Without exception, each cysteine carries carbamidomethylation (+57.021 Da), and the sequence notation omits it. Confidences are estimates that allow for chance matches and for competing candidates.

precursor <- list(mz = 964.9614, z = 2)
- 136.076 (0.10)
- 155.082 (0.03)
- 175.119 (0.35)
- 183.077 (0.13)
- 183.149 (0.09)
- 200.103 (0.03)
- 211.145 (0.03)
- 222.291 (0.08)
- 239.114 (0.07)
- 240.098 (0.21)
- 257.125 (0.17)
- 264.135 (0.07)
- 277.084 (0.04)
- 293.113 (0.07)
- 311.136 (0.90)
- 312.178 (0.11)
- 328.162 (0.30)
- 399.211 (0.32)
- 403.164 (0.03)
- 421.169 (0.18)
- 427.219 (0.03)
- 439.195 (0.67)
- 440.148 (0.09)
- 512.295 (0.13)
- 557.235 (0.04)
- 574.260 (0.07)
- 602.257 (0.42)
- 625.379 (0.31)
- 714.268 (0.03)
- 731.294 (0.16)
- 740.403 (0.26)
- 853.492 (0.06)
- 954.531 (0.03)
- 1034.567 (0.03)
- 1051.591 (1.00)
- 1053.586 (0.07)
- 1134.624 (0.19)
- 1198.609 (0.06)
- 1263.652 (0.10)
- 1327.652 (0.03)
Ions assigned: 175.119 -> y1; 312.178 -> y2; 399.211 -> y3; 512.295 -> y4; 625.379 -> y5; 740.403 -> y6; 853.492 -> y7; 954.531 -> y8; 1051.591 -> y9; 183.077 -> b2; 311.136 -> b3; 439.195 -> b4; 602.257 -> b5; 731.294 -> b6; 1034.567 -> y9-NH3; 1134.624 -> y10-CH4SO; 714.268 -> b6-NH3; 155.082 -> a2; 574.260 -> a5; 200.103 -> int AQ; 257.125 -> int QQ; 277.084 -> int EM(ox); 293.113 -> int YE; 328.162 -> int AQQ; 427.219 -> int PTID; 440.148 -> int YEM(ox); 136.076 -> immonium Y
Putative IDs:
1. (pyro)-QAQQYEM(ox)PTIDLLSHR - near certain
Modified residues: cyclisation to pyroglutamate on the N-terminus and oxidation on M7
Bond coverage: 14 of 15
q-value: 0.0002
Neutral mass: 1927.908 Da

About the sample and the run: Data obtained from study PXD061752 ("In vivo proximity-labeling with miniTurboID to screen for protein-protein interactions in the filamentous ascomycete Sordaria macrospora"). The sample originates from Sordaria macrospora. The sample: material: mycelium, biotin affinity-enriched proteins; medium: Biomalt maize medium. enzyme=trypsin. MS/MS acquired on Q Exactive HF. The software merged each recognised isotope cluster into one peak at charge 1.